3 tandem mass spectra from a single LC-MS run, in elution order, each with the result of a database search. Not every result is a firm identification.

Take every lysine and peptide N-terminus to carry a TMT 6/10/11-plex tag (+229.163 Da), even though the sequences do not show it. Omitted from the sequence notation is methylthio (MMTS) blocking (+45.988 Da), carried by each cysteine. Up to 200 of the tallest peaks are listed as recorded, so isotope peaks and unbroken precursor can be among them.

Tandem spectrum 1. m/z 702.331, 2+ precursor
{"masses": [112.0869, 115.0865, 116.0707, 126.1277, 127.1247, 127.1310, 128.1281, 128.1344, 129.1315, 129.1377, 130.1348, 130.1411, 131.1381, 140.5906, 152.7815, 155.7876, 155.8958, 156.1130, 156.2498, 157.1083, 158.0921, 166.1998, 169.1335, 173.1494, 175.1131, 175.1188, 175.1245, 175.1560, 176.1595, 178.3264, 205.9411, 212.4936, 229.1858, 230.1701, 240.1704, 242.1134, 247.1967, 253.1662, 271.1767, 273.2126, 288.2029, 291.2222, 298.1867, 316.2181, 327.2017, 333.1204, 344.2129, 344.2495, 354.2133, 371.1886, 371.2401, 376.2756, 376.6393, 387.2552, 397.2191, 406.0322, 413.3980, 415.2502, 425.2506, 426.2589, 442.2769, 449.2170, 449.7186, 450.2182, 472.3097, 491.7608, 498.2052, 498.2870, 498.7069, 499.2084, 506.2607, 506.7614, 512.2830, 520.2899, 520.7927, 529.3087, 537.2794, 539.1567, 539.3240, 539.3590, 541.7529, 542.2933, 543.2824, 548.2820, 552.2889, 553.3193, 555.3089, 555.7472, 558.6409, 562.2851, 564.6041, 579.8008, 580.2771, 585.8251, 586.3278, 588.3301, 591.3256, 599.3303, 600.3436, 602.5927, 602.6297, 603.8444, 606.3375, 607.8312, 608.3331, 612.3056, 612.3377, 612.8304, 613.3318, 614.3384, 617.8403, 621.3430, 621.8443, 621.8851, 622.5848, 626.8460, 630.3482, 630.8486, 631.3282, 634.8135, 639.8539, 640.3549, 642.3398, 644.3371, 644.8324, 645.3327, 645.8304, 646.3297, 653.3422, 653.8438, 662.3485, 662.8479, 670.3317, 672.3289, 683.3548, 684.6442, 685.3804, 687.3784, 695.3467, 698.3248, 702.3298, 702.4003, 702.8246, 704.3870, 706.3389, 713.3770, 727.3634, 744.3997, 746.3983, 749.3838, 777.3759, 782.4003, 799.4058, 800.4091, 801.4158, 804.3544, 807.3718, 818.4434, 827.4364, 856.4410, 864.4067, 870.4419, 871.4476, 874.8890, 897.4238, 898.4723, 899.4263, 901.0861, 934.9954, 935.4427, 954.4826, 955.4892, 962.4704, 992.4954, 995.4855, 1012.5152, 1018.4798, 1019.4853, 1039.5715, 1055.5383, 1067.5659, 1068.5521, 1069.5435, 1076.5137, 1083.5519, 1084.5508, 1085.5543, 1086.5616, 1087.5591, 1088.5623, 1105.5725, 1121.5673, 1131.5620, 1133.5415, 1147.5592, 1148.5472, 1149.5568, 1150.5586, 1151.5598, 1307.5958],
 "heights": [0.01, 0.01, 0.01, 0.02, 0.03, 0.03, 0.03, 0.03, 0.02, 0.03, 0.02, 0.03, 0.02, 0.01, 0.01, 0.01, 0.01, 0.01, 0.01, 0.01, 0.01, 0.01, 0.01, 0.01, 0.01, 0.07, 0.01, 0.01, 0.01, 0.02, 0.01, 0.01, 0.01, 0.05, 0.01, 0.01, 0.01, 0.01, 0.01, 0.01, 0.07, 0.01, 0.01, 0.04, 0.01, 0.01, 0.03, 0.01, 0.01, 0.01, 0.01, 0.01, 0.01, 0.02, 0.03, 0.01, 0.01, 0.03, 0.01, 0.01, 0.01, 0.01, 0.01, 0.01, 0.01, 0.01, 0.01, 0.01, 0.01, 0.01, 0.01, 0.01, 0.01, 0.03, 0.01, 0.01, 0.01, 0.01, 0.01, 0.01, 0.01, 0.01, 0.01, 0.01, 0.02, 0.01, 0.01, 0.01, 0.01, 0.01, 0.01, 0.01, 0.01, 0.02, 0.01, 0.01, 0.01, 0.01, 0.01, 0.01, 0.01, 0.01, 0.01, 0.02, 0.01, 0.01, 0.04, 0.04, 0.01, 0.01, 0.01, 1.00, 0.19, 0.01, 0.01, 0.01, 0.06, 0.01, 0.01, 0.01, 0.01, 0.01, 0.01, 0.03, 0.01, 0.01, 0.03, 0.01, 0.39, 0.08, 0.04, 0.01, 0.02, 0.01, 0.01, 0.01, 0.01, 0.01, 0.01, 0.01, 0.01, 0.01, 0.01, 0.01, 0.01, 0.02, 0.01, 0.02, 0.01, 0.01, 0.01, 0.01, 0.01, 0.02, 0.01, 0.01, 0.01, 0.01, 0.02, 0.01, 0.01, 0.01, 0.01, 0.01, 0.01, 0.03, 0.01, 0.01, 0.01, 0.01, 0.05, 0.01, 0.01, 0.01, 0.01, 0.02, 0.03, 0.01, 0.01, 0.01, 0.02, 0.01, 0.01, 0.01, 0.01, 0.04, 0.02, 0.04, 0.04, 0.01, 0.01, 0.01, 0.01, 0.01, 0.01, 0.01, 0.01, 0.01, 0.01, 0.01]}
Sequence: NAM(ox)GSASAT(ph)IR (prob. 0.80) or NAM(ox)GSAS(ph)ATIR (prob. 0.15)
Interpreted peaks under the best match: prec-H3PO4 2+ (653.3422), prec-H3PO4 2+ isotope (653.8438), y2 (288.2029), y1 (175.1188), tag ion (230.1701), a1 (316.2181), reporter ion (128.1281), b1 (344.2129), b9-H3PO4 (1018.4798), reporter ion (127.1310), reporter ion (127.1247), reporter ion (129.1377), b2 (415.2502), reporter ion (130.1411), reporter ion (128.1344), reporter ion (130.1348), y8-H3PO4 (744.3997), reporter ion (131.1381), b6-CH4SO (713.3770), a2 (387.2552), reporter ion (126.1277), b7-CH4SO (800.4091), reporter ion (129.1315), prec-CH4SO 2+ (670.3317), prec 2+ (702.3298), b6 (777.3759), y3-H3PO4 (371.2401), b8-CH4SO (871.4476), y6-H3PO4 (600.3436), b7 (864.4067), b5 (706.3389), b10-H3PO4 (1131.5620), y5-H3PO4 (529.3087), b8 (935.4427), b5-CH4SO (642.3398), b3-CH4SO (498.2870), y4-H3PO4 (442.2769), b3 (562.2851), y2-NH3 (271.1767), y1-NH3 (158.0921), y10-H3PO4 (962.4704), immonium R-NH3 (112.0869), a6 (749.3838), b9-H3PO4 isotope (1019.4853), b7-CH4SO isotope (801.4158), y7-H3PO4 (687.3784), b4-CH4SO (555.3089), y6 (698.3248), y1-H2O (157.1083)

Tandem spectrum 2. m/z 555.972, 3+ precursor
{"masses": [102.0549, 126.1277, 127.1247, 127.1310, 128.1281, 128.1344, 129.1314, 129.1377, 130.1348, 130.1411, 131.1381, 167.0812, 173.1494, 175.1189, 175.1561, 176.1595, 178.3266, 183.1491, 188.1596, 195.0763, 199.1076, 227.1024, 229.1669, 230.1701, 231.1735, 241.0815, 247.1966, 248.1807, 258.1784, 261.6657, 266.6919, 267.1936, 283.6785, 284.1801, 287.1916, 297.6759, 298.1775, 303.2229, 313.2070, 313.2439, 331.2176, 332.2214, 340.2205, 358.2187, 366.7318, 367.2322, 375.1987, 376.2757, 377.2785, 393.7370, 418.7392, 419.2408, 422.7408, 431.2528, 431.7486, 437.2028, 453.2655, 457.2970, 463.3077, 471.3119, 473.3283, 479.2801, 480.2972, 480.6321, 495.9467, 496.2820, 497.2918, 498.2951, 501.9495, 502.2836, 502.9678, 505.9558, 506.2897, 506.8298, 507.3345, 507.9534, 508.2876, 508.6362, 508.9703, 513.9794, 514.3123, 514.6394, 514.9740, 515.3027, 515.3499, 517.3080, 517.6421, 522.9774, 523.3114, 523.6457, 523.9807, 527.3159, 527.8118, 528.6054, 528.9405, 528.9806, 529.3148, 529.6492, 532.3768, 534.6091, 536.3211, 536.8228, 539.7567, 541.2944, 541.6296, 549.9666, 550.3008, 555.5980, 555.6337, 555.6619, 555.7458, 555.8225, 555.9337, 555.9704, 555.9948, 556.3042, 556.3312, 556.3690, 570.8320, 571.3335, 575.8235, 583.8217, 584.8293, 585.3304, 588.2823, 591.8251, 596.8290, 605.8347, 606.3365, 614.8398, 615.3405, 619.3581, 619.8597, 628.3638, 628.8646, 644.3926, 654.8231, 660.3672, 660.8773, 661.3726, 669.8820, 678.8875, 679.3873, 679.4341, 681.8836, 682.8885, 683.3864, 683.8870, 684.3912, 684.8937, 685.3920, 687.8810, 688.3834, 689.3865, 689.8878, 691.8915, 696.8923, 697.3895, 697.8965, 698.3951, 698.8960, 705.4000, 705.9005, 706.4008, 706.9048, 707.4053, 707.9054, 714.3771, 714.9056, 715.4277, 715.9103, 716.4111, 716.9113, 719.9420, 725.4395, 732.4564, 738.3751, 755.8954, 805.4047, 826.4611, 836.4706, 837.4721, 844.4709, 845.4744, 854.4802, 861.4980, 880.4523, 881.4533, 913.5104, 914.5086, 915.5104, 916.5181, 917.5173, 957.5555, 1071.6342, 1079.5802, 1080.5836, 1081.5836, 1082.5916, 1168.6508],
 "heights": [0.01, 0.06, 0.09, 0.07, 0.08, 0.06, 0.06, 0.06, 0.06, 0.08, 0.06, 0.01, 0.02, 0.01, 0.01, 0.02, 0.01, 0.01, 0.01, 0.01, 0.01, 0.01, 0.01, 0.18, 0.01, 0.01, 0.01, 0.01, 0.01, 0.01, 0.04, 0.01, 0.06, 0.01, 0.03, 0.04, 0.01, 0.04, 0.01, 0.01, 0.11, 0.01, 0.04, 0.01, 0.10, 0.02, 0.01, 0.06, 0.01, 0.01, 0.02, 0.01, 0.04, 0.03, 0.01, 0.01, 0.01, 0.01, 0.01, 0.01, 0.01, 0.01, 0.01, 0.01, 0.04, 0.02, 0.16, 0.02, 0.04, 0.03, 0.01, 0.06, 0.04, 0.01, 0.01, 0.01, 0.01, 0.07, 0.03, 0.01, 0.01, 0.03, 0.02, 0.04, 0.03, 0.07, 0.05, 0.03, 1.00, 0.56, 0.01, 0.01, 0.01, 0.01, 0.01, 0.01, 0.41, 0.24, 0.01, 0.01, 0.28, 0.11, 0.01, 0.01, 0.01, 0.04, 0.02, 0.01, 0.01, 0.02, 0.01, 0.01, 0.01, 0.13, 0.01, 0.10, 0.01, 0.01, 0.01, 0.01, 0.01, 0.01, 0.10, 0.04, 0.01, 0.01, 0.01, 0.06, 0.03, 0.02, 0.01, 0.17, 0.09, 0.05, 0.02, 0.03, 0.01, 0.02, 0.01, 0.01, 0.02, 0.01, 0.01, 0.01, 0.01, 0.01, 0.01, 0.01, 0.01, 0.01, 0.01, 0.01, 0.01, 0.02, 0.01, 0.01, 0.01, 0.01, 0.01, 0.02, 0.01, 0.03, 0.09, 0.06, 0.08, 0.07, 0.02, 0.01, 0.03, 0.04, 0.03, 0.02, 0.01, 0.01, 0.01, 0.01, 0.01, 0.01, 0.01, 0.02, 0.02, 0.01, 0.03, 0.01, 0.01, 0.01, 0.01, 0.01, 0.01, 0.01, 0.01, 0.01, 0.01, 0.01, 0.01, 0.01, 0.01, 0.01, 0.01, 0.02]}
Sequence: TPS(ph)PIEAERK (prob. 0.99)
Interpreted peaks: prec-H3PO4 3+ (523.3114), prec-H3PO4 3+ isotope (523.6457), y7 2+ (536.3211), tag ion (230.1701), y9-H3PO4 2+ (619.3581), b3-H3PO4 (497.2918), prec 3+ (555.9704), b1 (331.2176), y7 2+ isotope (536.8228), y4 2+ (366.7318), prec 3+ isotope (556.3042), reporter ion (127.1247), y9-H3PO4 2+ isotope (619.8597), reporter ion (130.1411), reporter ion (128.1281), reporter ion (127.1310), reporter ion (126.1277), reporter ion (131.1381), reporter ion (129.1314), reporter ion (128.1344), reporter ion (129.1377), y1 (376.2757), reporter ion (130.1348), y2 2+ (266.6919), a1 (303.2229), prec-H2O 3+ (549.9666), y4-NH3 (715.4277), y5-NH3 2+ (422.7408), y5-NH3 (844.4709), y5 2+ (431.2528), y2-NH3 (515.3499), y3-NH3 (644.3926), prec-H2O 3+ isotope (550.3008), b6-H3PO4 (836.4706), b3-H3PO4 isotope (498.2951), y4 2+ isotope (367.2322), y8-H3PO4 2+ (570.8320), y5 (861.4980), b9-H3PO4 2+ (596.8290), y7-H2O 2+ (527.3159), tag ion isotope (231.1735), prec-H3PO4 3+ 2nd isotope (523.9807), y5-NH3 isotope (845.4744), immonium E (102.0549), y4-NH3 2+ (358.2187), y2 2+ isotope (267.1936), y6-NH3 (957.5555), y7 (1071.6342), y6-NH3 2+ (479.2801), b6-H3PO4 isotope (837.4721), y1 isotope (377.2785), y2 (532.3768), b1 isotope (332.2214), y8-H3PO4 2+ isotope (571.3335), y4 (732.4564), y2-NH3 2+ (258.1784), b5 (805.4047)

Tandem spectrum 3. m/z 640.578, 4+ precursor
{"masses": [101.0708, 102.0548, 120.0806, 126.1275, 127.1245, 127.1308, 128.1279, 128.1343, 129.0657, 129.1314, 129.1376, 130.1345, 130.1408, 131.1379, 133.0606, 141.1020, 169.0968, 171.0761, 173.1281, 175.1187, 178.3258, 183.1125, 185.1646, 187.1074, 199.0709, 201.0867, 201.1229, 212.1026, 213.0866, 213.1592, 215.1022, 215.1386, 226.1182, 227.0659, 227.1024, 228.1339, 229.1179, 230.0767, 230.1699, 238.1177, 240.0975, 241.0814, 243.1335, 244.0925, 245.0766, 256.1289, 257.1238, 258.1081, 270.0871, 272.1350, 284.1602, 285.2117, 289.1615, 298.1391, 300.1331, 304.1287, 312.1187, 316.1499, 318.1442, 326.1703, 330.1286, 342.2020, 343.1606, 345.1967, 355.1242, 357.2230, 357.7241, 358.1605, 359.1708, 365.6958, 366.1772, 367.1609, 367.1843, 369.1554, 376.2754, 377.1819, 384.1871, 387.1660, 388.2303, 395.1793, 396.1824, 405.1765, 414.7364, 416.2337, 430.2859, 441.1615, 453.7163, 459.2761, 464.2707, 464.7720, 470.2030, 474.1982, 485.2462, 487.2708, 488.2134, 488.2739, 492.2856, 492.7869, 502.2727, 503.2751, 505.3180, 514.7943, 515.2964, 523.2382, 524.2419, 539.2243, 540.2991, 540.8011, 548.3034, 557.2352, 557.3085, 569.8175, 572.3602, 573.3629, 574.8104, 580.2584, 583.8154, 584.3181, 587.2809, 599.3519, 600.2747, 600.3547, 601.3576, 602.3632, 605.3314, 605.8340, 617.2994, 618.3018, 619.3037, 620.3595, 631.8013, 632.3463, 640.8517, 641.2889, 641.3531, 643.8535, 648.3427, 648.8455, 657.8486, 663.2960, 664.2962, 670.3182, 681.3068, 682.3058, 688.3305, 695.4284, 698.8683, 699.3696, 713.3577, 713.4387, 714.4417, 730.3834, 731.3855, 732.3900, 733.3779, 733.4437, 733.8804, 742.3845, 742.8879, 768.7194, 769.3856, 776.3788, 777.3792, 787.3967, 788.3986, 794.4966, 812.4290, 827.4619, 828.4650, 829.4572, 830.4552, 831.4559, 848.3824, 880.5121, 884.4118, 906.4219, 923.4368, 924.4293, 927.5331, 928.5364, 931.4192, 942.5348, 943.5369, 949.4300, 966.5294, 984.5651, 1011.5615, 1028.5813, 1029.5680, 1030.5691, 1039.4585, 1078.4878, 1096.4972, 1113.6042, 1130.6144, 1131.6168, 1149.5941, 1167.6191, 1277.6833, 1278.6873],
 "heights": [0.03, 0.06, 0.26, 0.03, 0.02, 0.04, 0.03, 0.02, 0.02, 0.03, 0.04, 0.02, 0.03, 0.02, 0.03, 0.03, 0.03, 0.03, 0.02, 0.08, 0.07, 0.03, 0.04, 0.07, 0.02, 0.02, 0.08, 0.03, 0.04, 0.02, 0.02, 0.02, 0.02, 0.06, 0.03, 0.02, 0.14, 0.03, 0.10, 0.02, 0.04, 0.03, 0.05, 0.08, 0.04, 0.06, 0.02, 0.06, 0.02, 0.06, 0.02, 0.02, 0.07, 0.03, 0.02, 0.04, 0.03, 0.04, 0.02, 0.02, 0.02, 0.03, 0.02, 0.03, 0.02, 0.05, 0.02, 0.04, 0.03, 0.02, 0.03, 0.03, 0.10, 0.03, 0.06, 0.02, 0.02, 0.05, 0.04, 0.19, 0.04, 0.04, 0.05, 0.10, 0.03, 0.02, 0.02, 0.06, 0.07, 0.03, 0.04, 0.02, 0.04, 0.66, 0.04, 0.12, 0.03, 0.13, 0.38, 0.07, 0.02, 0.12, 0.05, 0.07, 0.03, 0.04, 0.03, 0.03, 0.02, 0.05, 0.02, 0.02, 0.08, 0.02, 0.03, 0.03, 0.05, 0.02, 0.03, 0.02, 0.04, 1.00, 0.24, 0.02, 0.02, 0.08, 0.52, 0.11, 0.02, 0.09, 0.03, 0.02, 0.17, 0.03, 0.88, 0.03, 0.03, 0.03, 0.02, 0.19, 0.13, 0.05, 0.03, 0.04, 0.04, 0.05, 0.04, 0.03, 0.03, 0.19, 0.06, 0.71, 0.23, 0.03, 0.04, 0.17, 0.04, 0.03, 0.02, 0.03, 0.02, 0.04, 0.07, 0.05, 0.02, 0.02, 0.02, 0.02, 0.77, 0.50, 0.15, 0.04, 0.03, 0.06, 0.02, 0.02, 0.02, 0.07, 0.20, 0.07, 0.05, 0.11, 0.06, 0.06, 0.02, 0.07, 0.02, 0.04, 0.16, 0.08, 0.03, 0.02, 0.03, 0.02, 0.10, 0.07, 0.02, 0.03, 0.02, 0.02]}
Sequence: DAAIIDVTSS(ph)FTSLVLDNVNR (prob. 0.55) or DAAIIDVTS(ph)SFTSLVLDNVNR (prob. 0.40)
Interpreted peaks under the best match: b4 (600.3547), b6 (828.4650), y6 (730.3834), b3 (487.2708), y5 (617.2994), y7 (829.4572), y4 (502.2727), immonium F (120.0806), b4 isotope (601.3576), y6 isotope (731.3855), b7 (927.5331), b5 (713.4387), y9 (1029.5680), y7 isotope (830.4552), ID internal (229.1179), b3 isotope (488.2739), y8 (942.5348), y5 isotope (618.3018), y10 (1130.6144), tag ion (230.1699), b2 (416.2337), a4 (572.3602), y1 (175.1187), VT internal (201.1229), y9 isotope (1030.5691), y4 isotope (503.2751), b7 isotope (928.5364), y2 (289.1615), DV-CO internal (187.1074), y10 isotope (1131.6168), a3 (459.2761), y8 isotope (943.5369), y2-NH3 (272.1350), b5 isotope (714.4417), b5-H2O (695.4284), y4-NH3 (485.2462), y7 2nd isotope (831.4559), DVT internal (316.1499), b8 (1028.5813), y5-NH3 (600.2747), LV-CO internal (185.1646), y3 (388.2303), reporter ion (129.1376), reporter ion (127.1308), DVT-H2O internal (298.1391), VT-H2O internal (183.1125), y6 2nd isotope (732.3900), b1 (345.1967), reporter ion (128.1279), reporter ion (126.1275), y6-NH3 (713.3577), reporter ion (130.1408), IID internal (342.2020), DN internal (230.0767), reporter ion (129.1314), y9-H2O (1011.5615), VT-CO internal (173.1281), reporter ion (128.1343), DV internal (215.1022), LDN internal (343.1606), y11 (1277.6833), b4 2nd isotope (602.3632), LV internal (213.1592), a4 isotope (573.3629), reporter ion (127.1245), y5 2nd isotope (619.3037), reporter ion (131.1379), y7-NH3 (812.4290), reporter ion (130.1345), y6 2+ (365.6958), y11 isotope (1278.6873)

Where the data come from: The sample was obtained from Mus musculus. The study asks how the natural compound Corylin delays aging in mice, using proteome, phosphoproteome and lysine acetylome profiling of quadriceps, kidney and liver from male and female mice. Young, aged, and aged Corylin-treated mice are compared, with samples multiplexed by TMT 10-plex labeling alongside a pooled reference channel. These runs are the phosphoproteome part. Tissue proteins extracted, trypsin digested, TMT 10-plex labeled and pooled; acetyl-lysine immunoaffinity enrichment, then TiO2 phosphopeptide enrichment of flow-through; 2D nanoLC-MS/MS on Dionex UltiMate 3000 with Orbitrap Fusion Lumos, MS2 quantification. Experimental condition: strain: C57BL/6J; material: quadriceps muscle; extract: TiO2 phosphopeptide enrichment (acetyl-lysine flow-through); sex: male; mixed groups: young, aged, aged + Corylin, pooled reference. Enzyme: trypsin. The peptides were measured on Orbitrap Fusion Lumos.